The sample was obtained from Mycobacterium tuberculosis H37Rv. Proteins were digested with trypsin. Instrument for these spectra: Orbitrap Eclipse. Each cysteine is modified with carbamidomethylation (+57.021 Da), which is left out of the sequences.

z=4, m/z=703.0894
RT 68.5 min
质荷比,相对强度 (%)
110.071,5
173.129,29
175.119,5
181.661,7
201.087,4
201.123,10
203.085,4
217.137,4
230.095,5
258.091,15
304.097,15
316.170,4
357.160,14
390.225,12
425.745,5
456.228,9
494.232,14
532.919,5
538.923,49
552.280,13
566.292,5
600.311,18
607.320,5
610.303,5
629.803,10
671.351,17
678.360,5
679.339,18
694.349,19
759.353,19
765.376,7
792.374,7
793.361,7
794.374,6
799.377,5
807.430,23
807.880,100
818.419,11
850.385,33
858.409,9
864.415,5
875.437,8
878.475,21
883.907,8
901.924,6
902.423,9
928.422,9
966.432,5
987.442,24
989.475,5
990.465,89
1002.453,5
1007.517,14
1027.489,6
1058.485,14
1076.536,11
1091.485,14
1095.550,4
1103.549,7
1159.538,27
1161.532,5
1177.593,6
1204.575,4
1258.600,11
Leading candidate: SLIDHQLAESTPCVVTAHGTTCQQR
Certainty: 99%
Modifications: only the fixed ones
Molecular formula: C115H189N37O41S2
Calculated monoisotopic mass: 2808.3283 Da
Share of listed intensity explained: 64%
Residues whose order the peaks leave open: S1-L2, I3-D4, T20-Q24
Peaks accounted for: 807.880 y14 2+; 538.923 y14 3+; 850.385 y7; 173.129 a2; 1159.538 y10; 987.442 y8; 807.430 b7; 878.475 b8; 759.353 y13 2+; 694.349 b6; 679.339 y12 2+; 258.091 int PC; 357.160 int PCV; 1007.517 b9; 494.232 y8 2+; 1058.485 y9; 1076.536 b10-H2O; 1258.600 y11; 201.123 b2; 629.803 y11 2+; 902.423 y16 2+ isotope; 456.228 int PCVV; 858.409 y15 2+; 793.361 y6; 1177.593 b11-H2O; 901.924 y16 2+; 794.374 y21 3+; 110.071 H immonium; 175.119 y1; 230.095 int PC-CO; 799.377 y14-NH3 2+; 966.432 y17 2+; 566.292 b5; 201.087 int AE